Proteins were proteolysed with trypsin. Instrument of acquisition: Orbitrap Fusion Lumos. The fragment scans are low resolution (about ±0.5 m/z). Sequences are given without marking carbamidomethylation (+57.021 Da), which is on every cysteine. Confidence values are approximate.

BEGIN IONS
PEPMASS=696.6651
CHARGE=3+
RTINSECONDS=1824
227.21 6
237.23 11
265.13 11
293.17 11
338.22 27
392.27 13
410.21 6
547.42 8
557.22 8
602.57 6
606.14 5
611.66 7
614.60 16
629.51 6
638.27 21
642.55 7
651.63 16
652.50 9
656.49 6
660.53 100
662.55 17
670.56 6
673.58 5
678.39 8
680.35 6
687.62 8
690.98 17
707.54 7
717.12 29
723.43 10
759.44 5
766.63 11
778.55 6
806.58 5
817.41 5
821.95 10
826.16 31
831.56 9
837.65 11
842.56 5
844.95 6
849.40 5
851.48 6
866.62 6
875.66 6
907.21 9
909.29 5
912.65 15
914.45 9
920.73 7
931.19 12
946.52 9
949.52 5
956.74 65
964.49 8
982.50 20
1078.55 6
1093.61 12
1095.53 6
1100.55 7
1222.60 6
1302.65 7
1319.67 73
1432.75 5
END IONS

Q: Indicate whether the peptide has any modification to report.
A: No modification to report.

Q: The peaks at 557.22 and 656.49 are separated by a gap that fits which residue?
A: That is a gap of 99.27, so it matches valine (V) (residue mass 99.07).

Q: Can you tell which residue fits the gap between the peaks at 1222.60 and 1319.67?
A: For a gap of 97.07, the match is proline (P), with residue mass 97.05.

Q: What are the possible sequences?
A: YTYEVIPEFNNHKDYR, high

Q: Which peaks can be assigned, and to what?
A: [(338.22, "y2"), (227.21, "y3(2+)"), (946.52, "y7"), (1093.61, "y8"), (547.42, "y8(2+)"), (1222.60, "y9"), (1319.67, "y10"), (660.53, "y10(2+)"), (1432.75, "y11"), (717.12, "y11(2+)"), (766.63, "y12(2+)"), (912.65, "y14(2+)"), (642.55, "y15(3+)"), (265.13, "b2"), (557.22, "b4"), (656.49, "b5"), (866.62, "b7"), (1302.65, "y10-17"), (651.63, "y10-18(2+)"), (821.95, "y13-18(2+)"), (410.21, "b3-18"), (638.27, "b5-18"), (237.23, "a2"), (690.98, "prec-18(3+)")]

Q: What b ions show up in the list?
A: b2, b4, b5 and b7.

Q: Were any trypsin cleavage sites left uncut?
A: The enzyme failed to cut after K13, giving a count of 1.

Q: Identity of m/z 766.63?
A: m/z 766.63 is y12(2+): the last 12 residues (VIPEFNNHKDYR), charge 2+.